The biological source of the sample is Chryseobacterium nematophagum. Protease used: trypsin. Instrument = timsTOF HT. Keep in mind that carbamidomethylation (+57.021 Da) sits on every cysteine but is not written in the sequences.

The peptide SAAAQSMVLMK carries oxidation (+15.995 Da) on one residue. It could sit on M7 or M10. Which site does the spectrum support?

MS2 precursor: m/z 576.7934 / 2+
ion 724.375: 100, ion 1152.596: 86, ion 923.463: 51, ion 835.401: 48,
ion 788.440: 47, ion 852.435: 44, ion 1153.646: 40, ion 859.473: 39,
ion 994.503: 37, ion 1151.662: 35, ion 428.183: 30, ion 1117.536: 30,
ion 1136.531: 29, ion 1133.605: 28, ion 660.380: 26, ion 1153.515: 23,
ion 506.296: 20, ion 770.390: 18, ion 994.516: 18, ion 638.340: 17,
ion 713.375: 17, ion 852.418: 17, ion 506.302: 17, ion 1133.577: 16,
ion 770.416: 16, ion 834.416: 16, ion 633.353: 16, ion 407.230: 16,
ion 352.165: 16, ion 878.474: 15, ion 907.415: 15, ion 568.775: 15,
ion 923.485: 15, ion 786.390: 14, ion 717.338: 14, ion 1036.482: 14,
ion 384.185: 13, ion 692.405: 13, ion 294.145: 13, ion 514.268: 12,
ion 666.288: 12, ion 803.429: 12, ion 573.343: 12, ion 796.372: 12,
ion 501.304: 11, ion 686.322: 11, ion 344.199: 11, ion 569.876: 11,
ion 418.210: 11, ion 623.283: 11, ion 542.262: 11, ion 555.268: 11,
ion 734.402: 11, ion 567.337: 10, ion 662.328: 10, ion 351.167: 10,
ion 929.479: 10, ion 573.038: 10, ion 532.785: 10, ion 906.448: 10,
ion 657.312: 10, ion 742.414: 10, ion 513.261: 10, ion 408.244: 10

It sits on M10: SAAAQSMVLM(+15.99)K. Evidence: y2 at 294.145, y3 at 407.230 and y4 at 506.302. Fits M10. Does not fit M7.

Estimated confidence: 0.99
Matched peaks: 294.145 (y2) | 407.230 (y3) | 506.302 (y4) | 724.375 (y6) | 852.435 (y7) | 923.463 (y8) | 994.503 (y9) | 573.343 (y5-CH4SO) | 834.416 (y7-H2O) | 835.401 (y7-NH3) | 418.210 (y7-NH3++) | 859.473 (y8-CH4SO) | 906.448 (y8-NH3) | 344.199 (int. MVL)